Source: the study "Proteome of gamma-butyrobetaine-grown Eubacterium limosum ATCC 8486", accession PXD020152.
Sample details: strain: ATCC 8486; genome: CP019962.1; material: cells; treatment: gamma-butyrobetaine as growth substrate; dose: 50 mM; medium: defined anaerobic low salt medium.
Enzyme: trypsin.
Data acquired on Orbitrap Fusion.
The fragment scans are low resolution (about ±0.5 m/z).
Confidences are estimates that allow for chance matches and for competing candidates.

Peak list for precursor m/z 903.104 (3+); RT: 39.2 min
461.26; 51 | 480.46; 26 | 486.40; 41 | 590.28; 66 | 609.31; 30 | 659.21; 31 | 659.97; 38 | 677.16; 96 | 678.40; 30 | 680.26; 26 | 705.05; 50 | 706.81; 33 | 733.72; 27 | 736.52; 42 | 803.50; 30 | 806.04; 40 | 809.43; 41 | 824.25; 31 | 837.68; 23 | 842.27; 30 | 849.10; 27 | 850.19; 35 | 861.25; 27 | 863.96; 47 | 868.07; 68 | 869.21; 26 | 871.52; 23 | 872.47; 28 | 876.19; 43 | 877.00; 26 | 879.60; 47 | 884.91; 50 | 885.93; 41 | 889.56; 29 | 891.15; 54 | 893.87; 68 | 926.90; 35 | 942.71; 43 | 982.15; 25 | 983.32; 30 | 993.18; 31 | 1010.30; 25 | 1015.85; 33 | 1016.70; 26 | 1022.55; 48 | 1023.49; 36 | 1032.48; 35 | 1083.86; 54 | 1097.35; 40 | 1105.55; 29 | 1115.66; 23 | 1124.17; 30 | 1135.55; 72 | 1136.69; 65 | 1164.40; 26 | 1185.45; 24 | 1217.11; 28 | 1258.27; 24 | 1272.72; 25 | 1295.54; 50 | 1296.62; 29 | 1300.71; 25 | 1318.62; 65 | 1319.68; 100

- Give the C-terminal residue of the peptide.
  Residue: lysine (K).

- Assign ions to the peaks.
  461.26 = y3; 590.28 = y4; 677.16 = y5; 824.25 = y6; 1010.30 = y8; 1097.35 = y9; 706.81 = y12 2+; 1164.40 = y21 2+; 480.46 = b5; 609.31 = b6; 680.26 = b7; 1022.55 = b11; 1135.55 = b12; 1295.54 = b13; 705.05 = b14 2+; 806.04 = b16 2+; 942.71 = b19 2+; 1015.85 = b20 2+; 1124.17 = b22 2+; 1217.11 = b23 2+; 1105.55 = y20-H2O 2+; 1023.49 = b11 M+1; 1136.69 = b12 M+1; 1296.62 = b13 M+1

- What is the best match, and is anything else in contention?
  1. VPALVEAGADVLC[+57.0215]IDSSEGFSEWQK	near certain

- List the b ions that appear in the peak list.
  b5, b6, b7, b11, b12, b13, b14, b16, b19, b20, b22 and b23.

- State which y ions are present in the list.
  y3, y4, y5, y6, y8, y9, y12 and y21.

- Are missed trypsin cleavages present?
  Zero.